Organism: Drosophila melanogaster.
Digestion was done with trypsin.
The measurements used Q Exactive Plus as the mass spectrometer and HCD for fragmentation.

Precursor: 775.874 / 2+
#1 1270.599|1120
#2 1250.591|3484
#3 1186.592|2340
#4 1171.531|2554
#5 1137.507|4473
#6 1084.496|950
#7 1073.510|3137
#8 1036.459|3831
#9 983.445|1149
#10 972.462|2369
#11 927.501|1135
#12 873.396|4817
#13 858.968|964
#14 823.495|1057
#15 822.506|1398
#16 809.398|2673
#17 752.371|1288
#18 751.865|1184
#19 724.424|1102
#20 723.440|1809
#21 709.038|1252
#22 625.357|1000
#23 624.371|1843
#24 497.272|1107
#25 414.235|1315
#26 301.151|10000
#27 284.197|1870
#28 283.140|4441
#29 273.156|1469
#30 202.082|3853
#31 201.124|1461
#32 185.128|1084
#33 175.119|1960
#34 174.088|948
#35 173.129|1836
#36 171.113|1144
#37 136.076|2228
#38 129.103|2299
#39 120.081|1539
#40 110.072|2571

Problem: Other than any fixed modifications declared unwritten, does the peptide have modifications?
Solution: Yes, namely oxidation on M9 and oxidation on M10.

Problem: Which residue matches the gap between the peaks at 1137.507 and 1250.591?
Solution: The residue matching the gap of 113.084 is leucine or isoleucine (L/I), residue mass 113.084.

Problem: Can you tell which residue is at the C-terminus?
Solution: Arginine (R)

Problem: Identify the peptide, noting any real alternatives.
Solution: NSVLTYGTM[+15.9949]M[+15.9949]FVR (0.99)

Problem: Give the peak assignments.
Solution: y1 175.119, y7 873.396, y8 1036.459, y9 1137.507, y10 1250.591, b2 202.082, b3 301.151, b4 414.235, b9 983.445, y6-CH4SO 752.371, y7-CH4SO 809.398, y8-CH4SO 972.462, y9-CH4SO 1073.510, y10-CH4SO 1186.592, b3-H2O 283.140, b5-H2O 497.272, a2 174.088, a3 273.156, Imm-F 120.081, Imm-Y 136.076

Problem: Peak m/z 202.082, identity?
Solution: What appears at m/z 202.082 is b2, namely the first 2 residues (NS), charge 1+.

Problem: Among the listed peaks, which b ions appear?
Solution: b2, b3, b4 and b9.

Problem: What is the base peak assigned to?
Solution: Ion b3 is the peak at m/z 301.151: the first 3 residues (NSV), charge 1+.

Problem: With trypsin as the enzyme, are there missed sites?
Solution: None.